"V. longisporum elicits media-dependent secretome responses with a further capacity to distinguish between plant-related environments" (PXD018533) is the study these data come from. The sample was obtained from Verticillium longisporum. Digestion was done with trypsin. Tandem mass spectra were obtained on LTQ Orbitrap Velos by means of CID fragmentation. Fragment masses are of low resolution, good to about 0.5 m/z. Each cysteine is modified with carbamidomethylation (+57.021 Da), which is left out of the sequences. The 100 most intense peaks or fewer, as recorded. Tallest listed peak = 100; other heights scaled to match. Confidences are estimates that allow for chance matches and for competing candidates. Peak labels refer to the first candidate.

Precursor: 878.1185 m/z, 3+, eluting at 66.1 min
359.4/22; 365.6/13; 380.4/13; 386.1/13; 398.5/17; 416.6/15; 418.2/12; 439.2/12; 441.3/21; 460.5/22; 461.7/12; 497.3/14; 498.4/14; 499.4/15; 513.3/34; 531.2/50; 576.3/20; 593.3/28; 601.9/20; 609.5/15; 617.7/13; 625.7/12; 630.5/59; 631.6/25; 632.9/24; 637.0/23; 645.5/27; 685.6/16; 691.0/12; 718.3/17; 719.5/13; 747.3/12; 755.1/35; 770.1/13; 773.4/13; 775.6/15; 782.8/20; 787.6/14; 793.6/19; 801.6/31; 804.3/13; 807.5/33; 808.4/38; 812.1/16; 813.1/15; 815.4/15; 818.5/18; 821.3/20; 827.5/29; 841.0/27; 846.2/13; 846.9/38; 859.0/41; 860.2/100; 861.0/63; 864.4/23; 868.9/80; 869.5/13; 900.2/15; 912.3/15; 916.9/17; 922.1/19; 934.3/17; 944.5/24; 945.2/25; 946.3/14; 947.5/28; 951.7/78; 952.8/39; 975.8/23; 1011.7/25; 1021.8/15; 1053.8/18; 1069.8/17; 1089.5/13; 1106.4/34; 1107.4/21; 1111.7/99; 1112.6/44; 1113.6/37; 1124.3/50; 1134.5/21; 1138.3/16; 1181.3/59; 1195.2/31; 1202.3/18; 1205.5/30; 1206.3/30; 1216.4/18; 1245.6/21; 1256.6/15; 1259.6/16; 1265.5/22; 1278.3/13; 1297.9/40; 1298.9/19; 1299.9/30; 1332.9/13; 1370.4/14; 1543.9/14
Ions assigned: y4+ at 498.4 | y15++ at 815.4 | y16++ +S at 859.0 | y21++ at 1195.2 | y22++ +E at 1259.6 | b4+ at 593.3 | b14++ at 787.6 | b15++ +Y at 868.9 | b20++ at 1124.3 | b21++ +I at 1181.3 | b4-NH3+ at 576.3 | b15-H2O++ at 860.2 | b18++ or y19-H2O++ at 1011.7
Best candidate: NEYWPLISNVADNGYDGLLIIPR (prob. 90%)
Modifications: none
Theoretical neutral mass: 2631.3333 Da
Intensity explained: 20%
Cleavages seen: 10 of 22
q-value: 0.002
Order not fixed by the main ion series: Y3-W4, P5-I7, N9-G14, D16-L19, P22-R23